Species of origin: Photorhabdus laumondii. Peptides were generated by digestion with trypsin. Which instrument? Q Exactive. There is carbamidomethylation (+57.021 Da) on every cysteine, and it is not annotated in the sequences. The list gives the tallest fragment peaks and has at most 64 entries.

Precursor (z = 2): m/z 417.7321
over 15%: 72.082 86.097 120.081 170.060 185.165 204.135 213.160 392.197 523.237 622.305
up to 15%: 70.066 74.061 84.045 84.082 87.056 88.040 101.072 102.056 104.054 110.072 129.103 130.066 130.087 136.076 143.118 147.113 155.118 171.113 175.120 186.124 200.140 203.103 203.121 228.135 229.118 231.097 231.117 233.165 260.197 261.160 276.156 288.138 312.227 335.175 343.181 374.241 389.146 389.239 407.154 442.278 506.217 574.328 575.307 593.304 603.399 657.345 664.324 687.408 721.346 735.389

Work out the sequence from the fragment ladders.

The neutral mass of the precursor (m/z 417.7321, 2+) is 833.450 Da.

Reading from the C-terminal end, the y series starts at water plus a proton (19.018):
y1 147.113: +128.095 = K
y2 204.135: +57.022 = G
y3 335.175: +131.040 = M
y4 392.197: +57.022 = G
y5 523.237: +131.040 = M
y6 622.305: +99.068 = V
y7 735.389: +113.084 = L/I
From the last y ion to the intact peptide (MH+): 99.07 = V

The b ions, taken from the N-terminus, build up from a proton (1.007):
b2 213.160: +212.153 = possibly L/I + V
b3 312.227: +99.067 = V

It matches VIVMGMGK, which is 833.450 Da by calculation. The mass differences alone cannot distinguish L from I.

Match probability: 99%
What each peak is:
147.113	y1
204.135	y2
335.175	y3
392.197	y4
523.237	y5
622.305	y6
735.389	y7
213.160	b2
312.227	b3
129.103	y1-H2O
130.087	y1-NH3
186.124	y2-H2O
185.165	a2
203.121	int. VM-CO
231.117	int. VM
288.138	int. VMG
72.082	imm. V
84.082	imm. K-NH3
86.097	imm. L/I
104.054	imm. M